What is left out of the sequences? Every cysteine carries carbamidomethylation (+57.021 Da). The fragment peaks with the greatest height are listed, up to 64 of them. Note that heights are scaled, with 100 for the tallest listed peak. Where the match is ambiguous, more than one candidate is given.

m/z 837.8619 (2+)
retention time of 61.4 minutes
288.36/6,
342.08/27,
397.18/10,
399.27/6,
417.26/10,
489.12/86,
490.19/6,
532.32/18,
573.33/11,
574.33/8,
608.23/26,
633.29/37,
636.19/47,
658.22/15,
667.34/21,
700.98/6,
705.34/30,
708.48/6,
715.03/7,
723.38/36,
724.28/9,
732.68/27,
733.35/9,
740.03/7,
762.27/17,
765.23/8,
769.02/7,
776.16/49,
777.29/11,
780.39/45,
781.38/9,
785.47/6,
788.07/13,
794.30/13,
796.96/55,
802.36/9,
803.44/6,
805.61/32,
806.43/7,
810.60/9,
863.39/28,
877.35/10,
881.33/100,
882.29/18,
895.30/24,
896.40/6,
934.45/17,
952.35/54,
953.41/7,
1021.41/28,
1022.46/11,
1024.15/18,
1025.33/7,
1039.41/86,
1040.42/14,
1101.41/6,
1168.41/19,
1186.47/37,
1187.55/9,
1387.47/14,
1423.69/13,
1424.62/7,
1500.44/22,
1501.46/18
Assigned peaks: y3 +ELR = 417.26 | y4 +D = 532.32 | y5 +T = 633.29 | y6 +M(+15.99) = 780.39 | y7 +T = 881.33 | y8 +A = 952.35 | y9 +S = 1039.41 | y10 +F = 1186.47 | y11^2 +M(+15.99) = 667.34 | y12^2 +M = 732.68 | b3 +(-17.03)-QVM = 342.08 | b4 +M(+15.99) = 489.12 | b5 +F = 636.19 | b6 +S = 723.38 | b7 +A = 794.30 | b8 +T = 895.30 | b12 = 1387.47 | b13 +L = 1500.44 | y3-18 = 399.27 | y6-18 = 762.27 | y7-18 = 863.39 | y8-18 = 934.45 | y9-18 = 1021.41 | y10-18 = 1168.41 | y11-18^2 = 658.22 | b6-18 = 705.34 | b7-18 = 776.16 | b8-18 = 877.35 | a5 = 608.23 | b4 M+1 = 490.19 | b6 M+1 = 724.28 | b7-18 M+1 = 777.29 | y6 M+1 = 781.38 | y7 M+1 = 882.29 | b8 M+1 = 896.40 | y8 M+1 = 953.41 | y9-18 M+1 = 1022.46 | y9 M+1 = 1040.42 | y10 M+1 = 1187.55 | b13 M+1 = 1501.46
Call: (-17.03)-QVMM(+15.99)FSATM(+15.99)TDELR
Probability correct: 95%
Next best: nothing close
Theoretical neutral mass: 1673.7099 Da | Precursor mass error: -0.4 ppm | Intensity explained: 80% | Backbone bonds with an ion: 12 of 13 | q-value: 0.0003 | Protein: RNA helicase (TCDM_04204, V5B1V6) | Taxon: Trypanosoma cruzi | Stretches of unproven order: Q1-V2

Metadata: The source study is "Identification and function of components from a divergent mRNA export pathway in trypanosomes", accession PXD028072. The sample was sourced from Trypanosoma cruzi Dm28c. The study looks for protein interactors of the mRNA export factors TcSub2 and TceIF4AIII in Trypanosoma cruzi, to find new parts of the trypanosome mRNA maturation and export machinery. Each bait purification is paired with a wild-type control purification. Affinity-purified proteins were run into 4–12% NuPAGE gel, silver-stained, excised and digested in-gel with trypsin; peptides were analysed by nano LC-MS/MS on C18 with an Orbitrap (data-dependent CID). Enzyme: trypsin. Recorded on LTQ Orbitrap XL ETD. The fragment scans are low resolution (about ±0.5 m/z).